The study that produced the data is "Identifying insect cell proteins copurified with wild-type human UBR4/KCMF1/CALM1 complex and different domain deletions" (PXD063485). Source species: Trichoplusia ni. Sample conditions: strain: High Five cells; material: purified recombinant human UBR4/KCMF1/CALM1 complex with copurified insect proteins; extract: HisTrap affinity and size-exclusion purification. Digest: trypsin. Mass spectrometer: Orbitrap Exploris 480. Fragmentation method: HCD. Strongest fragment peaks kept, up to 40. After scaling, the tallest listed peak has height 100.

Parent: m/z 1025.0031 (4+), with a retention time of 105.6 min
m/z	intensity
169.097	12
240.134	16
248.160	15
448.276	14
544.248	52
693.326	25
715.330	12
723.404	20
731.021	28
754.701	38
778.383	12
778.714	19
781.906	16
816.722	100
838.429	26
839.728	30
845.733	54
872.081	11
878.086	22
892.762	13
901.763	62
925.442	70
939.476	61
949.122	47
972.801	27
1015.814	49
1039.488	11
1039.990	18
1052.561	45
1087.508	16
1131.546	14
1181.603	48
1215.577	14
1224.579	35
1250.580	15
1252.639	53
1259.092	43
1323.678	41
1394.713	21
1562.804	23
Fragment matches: 248.160 = y2, 448.276 = y4, 723.404 = y6, 838.429 = y7, 939.476 = y8, 1052.561 = y9, 1181.603 = y10, 1252.639 = y11, 1323.678 = y12, 1394.713 = y13, 1562.804 = y15, 781.906 = y15++, 544.248 = b9++, 715.330 = b12++, 1039.488 = b18++, 693.326 = b18+++, 731.021 = b19+++, 1131.546 = b20++, 754.701 = b20+++, 778.383 = b21+++, 1224.579 = b22++, 816.722 = b22+++, 845.733 = b23+++, 878.086 = b24+++, 901.763 = b25+++, 925.442 = b26+++, 949.122 = b27+++, 972.801 = b28+++, 1015.814 = b29+++, 1215.577 = b22-H2O++, 1259.092 = b23-H2O++, 169.097 = internal PA, 240.134 = internal PAA, 778.714 = b21+++ isotope, 1039.990 = b18++ isotope
Rank 1: AERRSWGEDARDALAYTELAADSPAAAAELTDFQTVTK (99%)
Chemical formula: C176H274N50O63 | Calculated monoisotopic mass: 4095.9774 Da | Share of listed intensity explained: 93% | Protein match: Uncharacterized protein LOC113496765 (LOC113496765, A0A7E5VU75) | Residues: 865-902 | Organism: Trichoplusia ni | Measured neutral mass: 4095.983 Da | Residues whose order the peaks leave open: A1-D9, A10-D12, A13-E18, F33-Q34, T35-V36, T37-K38